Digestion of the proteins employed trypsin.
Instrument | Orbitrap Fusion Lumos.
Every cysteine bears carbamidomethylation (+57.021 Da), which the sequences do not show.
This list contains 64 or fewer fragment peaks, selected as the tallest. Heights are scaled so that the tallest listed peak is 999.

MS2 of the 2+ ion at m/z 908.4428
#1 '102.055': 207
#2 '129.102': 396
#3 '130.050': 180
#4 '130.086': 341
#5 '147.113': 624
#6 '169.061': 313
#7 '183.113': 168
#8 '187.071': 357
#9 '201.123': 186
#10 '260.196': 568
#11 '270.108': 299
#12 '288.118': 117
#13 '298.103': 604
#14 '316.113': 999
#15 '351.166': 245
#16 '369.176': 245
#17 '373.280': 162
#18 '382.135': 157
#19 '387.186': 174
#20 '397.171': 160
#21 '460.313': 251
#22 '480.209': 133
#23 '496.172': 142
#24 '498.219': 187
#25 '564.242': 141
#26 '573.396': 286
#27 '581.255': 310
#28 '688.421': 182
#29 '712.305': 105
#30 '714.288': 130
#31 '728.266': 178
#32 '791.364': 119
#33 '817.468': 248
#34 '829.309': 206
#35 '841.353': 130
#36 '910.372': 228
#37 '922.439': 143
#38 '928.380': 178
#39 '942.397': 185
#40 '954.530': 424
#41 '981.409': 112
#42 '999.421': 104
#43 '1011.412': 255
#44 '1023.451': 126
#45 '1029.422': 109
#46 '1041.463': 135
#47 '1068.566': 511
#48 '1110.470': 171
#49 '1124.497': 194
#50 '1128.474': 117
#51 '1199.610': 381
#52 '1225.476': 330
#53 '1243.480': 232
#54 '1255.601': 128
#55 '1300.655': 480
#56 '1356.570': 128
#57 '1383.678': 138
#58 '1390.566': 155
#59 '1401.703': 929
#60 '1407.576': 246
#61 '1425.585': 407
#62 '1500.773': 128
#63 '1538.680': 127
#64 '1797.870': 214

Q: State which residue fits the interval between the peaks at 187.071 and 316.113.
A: The spacing comes out at 129.042. That corresponds to glutamate (E), residue mass 129.043.

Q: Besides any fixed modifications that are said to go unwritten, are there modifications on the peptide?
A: Nope.

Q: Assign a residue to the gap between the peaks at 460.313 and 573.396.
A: The step is 113.083; leucine or isoleucine (L/I) has residue mass 113.084 and matches it.

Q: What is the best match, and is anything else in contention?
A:
#1 EGEVTTMNHEDLSLLK | confident

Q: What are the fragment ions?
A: 102.055 [a1] | 129.102 [y1-H2O] | 130.086 [y1-NH3] | 147.113 [y1] | 169.061 [b2-H2O] | 183.113 [internal VT-H2O] | 187.071 [b2] | 201.123 [internal VT] | 260.196 [y2] | 288.118 [a3] | 298.103 [b3-H2O] | 316.113 [b3] | 373.280 [y3] | 382.135 [internal HED] | 387.186 [internal GEVT] | 397.171 [b4-H2O] | 460.313 [y4] | 498.219 [b5-H2O] | 573.396 [y5] | 688.421 [y6] | 817.468 [y7] | 954.530 [y8] | 981.409 [b9-H2O] | 999.421 [b9] | 1068.566 [y9] | 1199.610 [y10] | 1225.476 [b11-H2O] | 1243.480 [b11] | 1300.655 [y11] | 1356.570 [b12] | 1401.703 [y12] | 1425.585 [b13-H2O] | 1500.773 [y13] | 1538.680 [b14-H2O]

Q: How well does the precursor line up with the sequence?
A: Computed m/z 908.4433, giving -0.5 ppm error.

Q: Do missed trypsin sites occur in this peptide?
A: None.

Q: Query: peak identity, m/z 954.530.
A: The ion observed at m/z 954.530 is y8. It represents the last 8 residues (HEDLSLLK), charge 1+.

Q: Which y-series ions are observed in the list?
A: y1, y2, y3, y4, y5, y6, y7, y8, y9, y10, y11, y12 and y13.